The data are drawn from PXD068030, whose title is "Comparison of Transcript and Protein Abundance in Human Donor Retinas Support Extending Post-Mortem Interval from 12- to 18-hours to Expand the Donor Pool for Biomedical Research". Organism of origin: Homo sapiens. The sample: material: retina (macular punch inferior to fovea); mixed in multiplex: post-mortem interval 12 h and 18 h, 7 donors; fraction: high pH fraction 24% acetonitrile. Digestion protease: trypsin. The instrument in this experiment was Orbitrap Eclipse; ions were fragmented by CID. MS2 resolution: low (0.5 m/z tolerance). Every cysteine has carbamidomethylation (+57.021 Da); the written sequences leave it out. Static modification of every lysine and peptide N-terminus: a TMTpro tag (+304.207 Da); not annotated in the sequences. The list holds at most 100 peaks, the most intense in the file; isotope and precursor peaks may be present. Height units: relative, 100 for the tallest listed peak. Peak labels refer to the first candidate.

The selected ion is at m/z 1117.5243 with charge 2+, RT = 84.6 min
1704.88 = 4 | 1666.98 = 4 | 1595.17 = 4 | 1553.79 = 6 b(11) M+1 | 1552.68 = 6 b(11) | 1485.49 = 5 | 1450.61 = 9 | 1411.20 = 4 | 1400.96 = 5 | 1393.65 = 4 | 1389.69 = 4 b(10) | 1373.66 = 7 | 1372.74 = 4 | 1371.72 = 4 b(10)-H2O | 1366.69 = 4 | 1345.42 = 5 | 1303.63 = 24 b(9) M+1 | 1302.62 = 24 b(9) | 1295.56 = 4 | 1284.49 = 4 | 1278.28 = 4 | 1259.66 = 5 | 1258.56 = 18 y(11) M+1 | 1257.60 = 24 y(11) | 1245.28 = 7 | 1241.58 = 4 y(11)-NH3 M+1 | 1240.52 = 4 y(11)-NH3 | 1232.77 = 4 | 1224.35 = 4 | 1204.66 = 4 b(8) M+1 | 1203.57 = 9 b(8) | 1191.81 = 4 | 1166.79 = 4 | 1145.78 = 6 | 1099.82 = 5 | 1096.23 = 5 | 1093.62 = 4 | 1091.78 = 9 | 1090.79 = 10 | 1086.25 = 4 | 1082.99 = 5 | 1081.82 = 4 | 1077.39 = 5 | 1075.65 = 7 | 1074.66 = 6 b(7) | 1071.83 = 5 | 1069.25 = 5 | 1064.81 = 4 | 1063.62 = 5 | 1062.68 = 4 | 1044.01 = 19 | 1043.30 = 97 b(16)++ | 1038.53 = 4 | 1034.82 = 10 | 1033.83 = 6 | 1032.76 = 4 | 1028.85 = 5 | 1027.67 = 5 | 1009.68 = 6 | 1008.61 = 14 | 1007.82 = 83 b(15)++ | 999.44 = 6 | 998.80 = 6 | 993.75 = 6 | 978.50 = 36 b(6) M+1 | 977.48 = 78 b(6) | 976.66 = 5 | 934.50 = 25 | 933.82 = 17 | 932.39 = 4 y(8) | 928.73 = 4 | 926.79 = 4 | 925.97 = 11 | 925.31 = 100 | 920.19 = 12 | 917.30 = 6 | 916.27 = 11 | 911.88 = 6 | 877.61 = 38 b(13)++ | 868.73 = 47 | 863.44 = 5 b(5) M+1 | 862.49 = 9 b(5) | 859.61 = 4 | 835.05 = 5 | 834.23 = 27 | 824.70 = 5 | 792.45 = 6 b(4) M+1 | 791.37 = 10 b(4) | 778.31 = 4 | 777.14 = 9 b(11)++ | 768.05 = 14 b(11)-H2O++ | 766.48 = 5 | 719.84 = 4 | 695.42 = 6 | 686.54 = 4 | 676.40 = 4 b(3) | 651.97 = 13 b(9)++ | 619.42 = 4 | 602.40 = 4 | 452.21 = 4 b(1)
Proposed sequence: FSHDADPEVSYNSIFAM - 0.99
Modifications: only the fixed ones | Chemical formula: C94[13C]7H145N21[15N]2O32S | Calculated monoisotopic mass: 2233.0322 Da | Precursor mass error: +0.8 ppm | Explained intensity: 48% | Bond coverage: 13 of 16 | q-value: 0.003 | Protein: 26S proteasome non-ATPase regulatory subunit 2 (PSMD2, Q13200) | Location: 713-729 | Measured neutral mass: 2233.034 Da | Specificity: one end was not made by the enzyme | Order taken from the database: S2-H3, N12-S13, I14-F15